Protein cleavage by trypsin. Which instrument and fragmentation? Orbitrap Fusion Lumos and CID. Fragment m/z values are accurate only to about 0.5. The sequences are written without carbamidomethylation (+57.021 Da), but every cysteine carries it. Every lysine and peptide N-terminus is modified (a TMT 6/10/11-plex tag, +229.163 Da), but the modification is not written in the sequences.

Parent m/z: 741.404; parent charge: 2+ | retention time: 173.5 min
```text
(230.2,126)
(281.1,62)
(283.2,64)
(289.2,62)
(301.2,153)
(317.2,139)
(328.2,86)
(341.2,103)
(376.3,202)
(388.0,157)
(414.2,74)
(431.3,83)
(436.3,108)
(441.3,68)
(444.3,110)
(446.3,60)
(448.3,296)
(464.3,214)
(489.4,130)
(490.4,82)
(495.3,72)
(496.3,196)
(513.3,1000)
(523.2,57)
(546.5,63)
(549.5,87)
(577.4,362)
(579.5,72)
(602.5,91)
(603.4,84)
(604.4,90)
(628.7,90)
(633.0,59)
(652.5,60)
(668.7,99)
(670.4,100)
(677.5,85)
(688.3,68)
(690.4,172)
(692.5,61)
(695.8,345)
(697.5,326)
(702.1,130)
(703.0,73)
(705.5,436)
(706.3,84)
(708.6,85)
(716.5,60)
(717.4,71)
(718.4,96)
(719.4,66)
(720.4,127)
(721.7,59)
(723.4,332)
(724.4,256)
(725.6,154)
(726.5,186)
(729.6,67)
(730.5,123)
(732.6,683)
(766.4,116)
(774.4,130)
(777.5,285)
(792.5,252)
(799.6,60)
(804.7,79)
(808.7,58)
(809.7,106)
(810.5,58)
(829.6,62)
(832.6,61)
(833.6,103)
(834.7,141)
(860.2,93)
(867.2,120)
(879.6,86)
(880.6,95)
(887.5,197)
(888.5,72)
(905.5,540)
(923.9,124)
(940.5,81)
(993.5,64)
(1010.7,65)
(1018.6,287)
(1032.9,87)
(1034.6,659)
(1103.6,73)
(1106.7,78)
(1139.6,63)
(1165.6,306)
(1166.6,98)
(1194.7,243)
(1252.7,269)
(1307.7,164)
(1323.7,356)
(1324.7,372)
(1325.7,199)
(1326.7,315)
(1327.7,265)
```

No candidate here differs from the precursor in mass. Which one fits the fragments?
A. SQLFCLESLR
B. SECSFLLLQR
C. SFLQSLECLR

C, i.e. SFLQSLECLR. Match counts for b and y ions: 6 for A, 4 for B and 14 for C.

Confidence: firm
Interpreted peaks: 289.2 a1+, 317.2 b1+, 431.3 y3-NH3+, 436.3 a2+, 446.3 b2-H2O+, 448.3 y3+, 464.3 b2+, 549.5 a3+, 577.4 b3+ or y4+, 677.5 a4+, 688.3 b4-NH3+, 690.4 y5+, 705.5 b4+, 706.3 b4+ 13C, 732.6 precursor-H2O++, 774.4 b5-H2O+, 777.5 y6+, 792.5 b5+, 887.5 b6-H2O+, 905.5 y7+, 1018.6 y8+, 1034.6 b7+, 1165.6 y9+, 1166.6 y9+ 13C, 1194.7 b8+, 1307.7 b9+